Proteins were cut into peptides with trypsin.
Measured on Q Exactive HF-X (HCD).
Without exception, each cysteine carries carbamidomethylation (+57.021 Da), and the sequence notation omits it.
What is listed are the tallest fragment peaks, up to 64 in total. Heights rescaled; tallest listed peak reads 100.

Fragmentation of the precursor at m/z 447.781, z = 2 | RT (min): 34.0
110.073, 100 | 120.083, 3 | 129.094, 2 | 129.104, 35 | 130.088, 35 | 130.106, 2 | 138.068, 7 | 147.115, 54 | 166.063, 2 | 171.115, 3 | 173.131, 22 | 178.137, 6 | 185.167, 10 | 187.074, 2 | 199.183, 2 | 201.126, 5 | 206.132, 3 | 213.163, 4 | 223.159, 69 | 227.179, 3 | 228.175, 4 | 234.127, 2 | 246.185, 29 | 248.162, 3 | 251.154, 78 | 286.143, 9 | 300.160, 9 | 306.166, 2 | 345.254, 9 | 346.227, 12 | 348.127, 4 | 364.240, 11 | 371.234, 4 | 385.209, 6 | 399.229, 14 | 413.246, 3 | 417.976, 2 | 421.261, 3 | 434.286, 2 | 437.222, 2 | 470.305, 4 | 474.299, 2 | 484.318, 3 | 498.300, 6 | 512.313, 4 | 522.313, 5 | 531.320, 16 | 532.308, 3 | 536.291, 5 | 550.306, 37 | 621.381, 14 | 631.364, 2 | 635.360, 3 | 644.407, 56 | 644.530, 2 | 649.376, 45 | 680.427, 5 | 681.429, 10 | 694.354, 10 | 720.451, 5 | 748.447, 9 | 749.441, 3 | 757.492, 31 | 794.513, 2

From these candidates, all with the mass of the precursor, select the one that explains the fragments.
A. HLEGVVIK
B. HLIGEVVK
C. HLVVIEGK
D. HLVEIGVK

Select B (HLIGEVVK). The b and y ions that match come to 8 for A, 13 for B, 5 for C and 7 for D.

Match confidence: 99%
Fragment matches:
147.115,y1
246.185,y2
345.254,y3
474.299,y4
531.320,y5
644.407,y6
757.492,y7
251.154,b2
364.240,b3
421.261,b4
550.306,b5
649.376,b6
748.447,b7
129.104,y1-18
130.088,y1-17
228.175,y2-18
346.227,b3-18
631.364,b6-18
223.159,a2
522.313,a5
621.381,a6
720.451,a7
171.115,IG internal
187.074,GE internal
199.183,LI-28 internal
227.179,LI internal
286.143,GEV internal
300.160,IGE internal
399.229,IGEV internal
413.246,LIGE internal
110.073,imm. H
130.106,y1-18 iso1